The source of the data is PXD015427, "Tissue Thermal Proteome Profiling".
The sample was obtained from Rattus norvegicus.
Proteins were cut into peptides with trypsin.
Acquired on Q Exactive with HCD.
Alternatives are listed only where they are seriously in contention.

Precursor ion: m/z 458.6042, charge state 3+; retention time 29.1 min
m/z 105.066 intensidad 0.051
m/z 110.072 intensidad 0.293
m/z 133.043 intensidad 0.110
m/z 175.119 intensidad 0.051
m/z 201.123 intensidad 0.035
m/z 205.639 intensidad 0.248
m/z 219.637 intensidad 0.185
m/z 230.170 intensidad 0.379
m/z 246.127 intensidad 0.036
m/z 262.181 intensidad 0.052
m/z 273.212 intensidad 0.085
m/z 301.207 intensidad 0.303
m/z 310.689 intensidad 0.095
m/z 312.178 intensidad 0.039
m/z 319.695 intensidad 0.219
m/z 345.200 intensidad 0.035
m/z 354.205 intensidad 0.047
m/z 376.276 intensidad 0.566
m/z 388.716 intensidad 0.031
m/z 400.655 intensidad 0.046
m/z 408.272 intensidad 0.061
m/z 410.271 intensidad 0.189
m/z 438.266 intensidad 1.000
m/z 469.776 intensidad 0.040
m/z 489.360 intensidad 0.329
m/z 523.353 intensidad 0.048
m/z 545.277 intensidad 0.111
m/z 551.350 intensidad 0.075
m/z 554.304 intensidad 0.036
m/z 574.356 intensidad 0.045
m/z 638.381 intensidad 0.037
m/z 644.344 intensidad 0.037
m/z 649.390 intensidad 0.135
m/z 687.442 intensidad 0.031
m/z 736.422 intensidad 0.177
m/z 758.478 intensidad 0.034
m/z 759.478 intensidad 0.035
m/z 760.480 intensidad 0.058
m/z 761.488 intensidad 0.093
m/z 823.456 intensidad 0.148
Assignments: y1 (376.276); y2 (489.360); y3 (649.390); y4 (736.422); y5 (823.456); b1 (301.207); b2 (438.266); b2++ (219.637); b3 (551.350); b4 (638.381); b4++ (319.695); b4-H2O++ (310.689); b5-H2O++ (354.205); a1 (273.212); a2 (410.271); a3 (523.353); internal-IS (201.123); imm H (110.072); imm C(cam) (133.043); whole tag (230.170)
Matches:
- (tmt)-AHISSC(cam)LK(tmt), probability 99%
Modified residues: a TMT 6/10/11-plex tag on the N-terminus, carbamidomethylation on C6 and a TMT 6/10/11-plex tag on K8
Precursor mass error: +0.4 ppm
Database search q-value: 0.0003
Order not fixed by the main ion series: none